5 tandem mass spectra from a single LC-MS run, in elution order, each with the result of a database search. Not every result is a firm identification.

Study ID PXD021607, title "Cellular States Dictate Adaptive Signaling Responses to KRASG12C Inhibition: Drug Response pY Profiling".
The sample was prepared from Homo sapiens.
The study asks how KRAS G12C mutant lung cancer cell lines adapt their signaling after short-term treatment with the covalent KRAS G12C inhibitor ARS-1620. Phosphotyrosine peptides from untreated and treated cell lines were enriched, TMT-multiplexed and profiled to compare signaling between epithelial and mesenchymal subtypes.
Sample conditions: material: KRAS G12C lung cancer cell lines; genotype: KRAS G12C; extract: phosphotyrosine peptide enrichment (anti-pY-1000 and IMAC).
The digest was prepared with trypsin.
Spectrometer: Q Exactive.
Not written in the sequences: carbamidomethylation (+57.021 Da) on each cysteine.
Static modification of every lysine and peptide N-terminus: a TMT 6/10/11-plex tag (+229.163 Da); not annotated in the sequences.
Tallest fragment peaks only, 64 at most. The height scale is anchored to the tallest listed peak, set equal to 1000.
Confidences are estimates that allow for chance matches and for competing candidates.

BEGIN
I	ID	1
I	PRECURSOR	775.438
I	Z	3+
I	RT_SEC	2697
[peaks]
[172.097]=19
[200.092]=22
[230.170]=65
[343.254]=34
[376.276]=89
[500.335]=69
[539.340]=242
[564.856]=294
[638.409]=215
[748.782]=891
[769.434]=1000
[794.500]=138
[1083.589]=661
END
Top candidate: IEKIGEGTY[Phospho]GVVYK as its M+1 isotope [0.85] or IEKIGEGT[Phospho]YGVVYK as its M+1 isotope [0.10]
Calculated mass: 2322.2845 Da | Observed mass: 2323.292 Da (M+1 peak) | Order not fixed by the main ion series: E2-G5, G7-Y9, G10-V11
Fragment assignments for the leading candidate:
230.17: whole tag
343.25: b1
376.28: y1
500.34: b5^2
539.34: y2
564.86: b6^2
638.41: y3
769.43: prec-NH3^3
794.50: y5

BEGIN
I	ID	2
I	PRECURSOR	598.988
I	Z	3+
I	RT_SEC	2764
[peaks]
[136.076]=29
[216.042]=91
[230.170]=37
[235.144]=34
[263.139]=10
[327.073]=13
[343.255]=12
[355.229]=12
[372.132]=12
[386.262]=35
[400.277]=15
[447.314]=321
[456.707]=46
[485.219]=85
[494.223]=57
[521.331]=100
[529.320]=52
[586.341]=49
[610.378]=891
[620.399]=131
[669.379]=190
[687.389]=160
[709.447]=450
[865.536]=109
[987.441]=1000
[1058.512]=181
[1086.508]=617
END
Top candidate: IGEGTY[Phospho]GVVYKA [0.98]
Calculated mass: 1793.9370 Da | Observed mass: 1793.942 Da | Order not fixed by the main ion series: K11-A12
Fragment assignments:
136.08: immonium Y
216.04: immonium Y(ph)
230.17: whole tag
235.14: internal-VY-CO
263.14: internal-VY
343.26: b1
355.23: y4^2
400.28: b2
447.31: y2
521.33: internal-YK
529.32: b3
586.34: b4
610.38: y3
620.40: internal-VYK
669.38: b5-H2O
687.39: b5
709.45: y4
865.54: y6
987.44: b7
1058.51: a8
1086.51: b8

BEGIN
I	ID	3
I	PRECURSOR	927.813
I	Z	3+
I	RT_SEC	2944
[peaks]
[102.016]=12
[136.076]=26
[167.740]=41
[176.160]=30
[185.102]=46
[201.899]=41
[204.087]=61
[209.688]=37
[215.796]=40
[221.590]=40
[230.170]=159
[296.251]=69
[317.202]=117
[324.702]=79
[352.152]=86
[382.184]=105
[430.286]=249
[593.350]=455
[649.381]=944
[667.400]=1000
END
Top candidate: SLYYY[Phospho]IQQDTKGDYQK as its M+1 isotope [0.55] or SLYY[Phospho]YIQQDTKGDYQK as its M+1 isotope [0.30]
Observed mass: 2780.417 Da (M+1 peak)
Fragment assignments for the leading candidate:
136.08: immonium Y
230.17: whole tag
317.20: b1
430.29: b2
593.35: b3
649.38: y7^2
667.40: y3

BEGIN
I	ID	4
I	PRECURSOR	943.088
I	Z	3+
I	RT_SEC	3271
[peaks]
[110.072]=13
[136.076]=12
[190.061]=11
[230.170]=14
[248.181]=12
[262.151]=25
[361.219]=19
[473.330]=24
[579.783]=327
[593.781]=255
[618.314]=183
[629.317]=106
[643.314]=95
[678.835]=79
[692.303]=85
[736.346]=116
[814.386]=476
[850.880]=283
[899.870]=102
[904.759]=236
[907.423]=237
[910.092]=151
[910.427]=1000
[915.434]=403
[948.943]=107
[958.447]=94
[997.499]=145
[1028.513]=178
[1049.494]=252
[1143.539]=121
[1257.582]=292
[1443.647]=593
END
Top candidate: LCDFGSAS[Phospho]HVADNDITPY[Phospho]LVSR as its M+1 isotope [0.50] or LCDFGS[Phospho]ASHVADNDITPY[Phospho]LVSR as its M+1 isotope [0.50]
Observed mass: 2826.242 Da (M+1 peak)
Fragment assignments for the leading candidate:
110.07: immonium H
136.08: immonium Y
230.17: whole tag
262.15: y2
361.22: y3
593.78: b9-H3PO4^2
618.31: b3
643.31: b10-H3PO4^2
678.84: b11-H3PO4^2
692.30: b10^2
736.35: b12-H3PO4^2
814.39: y6
850.88: b14-H3PO4^2
899.87: b14^2
907.42: b15-H3PO4^2
910.09: prec-H3PO4^3
910.43: y16-H3PO4^2
915.43: y7
1028.51: y8
1049.49: b8-H3PO4
1143.54: y9
1257.58: y10
1443.65: y12

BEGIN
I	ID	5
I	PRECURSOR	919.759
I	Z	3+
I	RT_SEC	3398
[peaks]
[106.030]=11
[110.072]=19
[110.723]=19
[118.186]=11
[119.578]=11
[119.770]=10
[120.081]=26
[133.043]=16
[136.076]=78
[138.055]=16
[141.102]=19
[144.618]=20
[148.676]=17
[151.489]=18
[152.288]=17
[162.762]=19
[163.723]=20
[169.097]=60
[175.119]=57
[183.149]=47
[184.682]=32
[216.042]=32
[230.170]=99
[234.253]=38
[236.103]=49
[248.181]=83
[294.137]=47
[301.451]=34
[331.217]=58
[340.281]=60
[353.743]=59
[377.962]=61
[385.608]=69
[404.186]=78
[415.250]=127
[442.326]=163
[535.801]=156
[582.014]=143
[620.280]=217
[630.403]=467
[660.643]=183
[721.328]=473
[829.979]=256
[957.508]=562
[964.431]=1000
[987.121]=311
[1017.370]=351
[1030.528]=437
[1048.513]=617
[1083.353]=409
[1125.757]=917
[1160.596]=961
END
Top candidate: LVTSPCCIVTSTY[Phospho]GWTANMER as its M+2 isotope [0.60] or LVTSPCCIVT[Phospho]STYGWTANMER as its M+2 isotope [0.10] or LVTSPCCIVTS[Phospho]TYGWTANMER as its M+2 isotope [0.10] or LVTSPCCIVTST[Phospho]YGWTANMER as its M+2 isotope [0.10]
Observed mass: 2756.255 Da (M+2 peak)
Fragment assignments for the leading candidate:
133.04: immonium C(cam)
136.08: immonium Y
175.12: y1
216.04: immonium Y(ph)
230.17: whole tag
442.33: b2
620.28: y5
630.40: b4
721.33: y6
964.43: y8
1160.60: b8